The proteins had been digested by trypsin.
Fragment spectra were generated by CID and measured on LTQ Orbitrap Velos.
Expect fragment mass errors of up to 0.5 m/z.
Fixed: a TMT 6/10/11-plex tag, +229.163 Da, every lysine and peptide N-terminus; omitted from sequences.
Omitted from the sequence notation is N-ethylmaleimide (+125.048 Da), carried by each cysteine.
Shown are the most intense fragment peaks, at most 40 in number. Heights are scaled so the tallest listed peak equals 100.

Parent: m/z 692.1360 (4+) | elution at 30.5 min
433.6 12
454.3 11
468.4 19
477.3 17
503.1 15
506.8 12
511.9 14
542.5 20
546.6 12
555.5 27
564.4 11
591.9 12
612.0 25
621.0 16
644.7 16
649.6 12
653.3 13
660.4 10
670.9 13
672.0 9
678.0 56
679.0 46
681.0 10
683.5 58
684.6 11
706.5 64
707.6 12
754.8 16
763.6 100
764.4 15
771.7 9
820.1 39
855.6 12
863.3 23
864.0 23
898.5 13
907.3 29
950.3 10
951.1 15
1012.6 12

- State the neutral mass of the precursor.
  Subtract 1.00728 from the m/z and multiply the result by 4: 2764.515 Da.

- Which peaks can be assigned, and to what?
  454.3 (b(2)) | 477.3 (b(7)++) | 542.5 (y(7)++) | 564.4 (b(9)++) | 591.9 (y(8)++) | 621.0 (b(10)++) | 649.6 (y(9)++) | 678.0 (b(11)++) | 706.5 (y(11)++ or b(12)++) | 763.6 (y(12)++) | 771.7 (y(20)+++) | 820.1 (y(13)++) | 907.3 (y(15)++)

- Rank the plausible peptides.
  SHLGQNSSSLNGGDVINLRPNK (99%)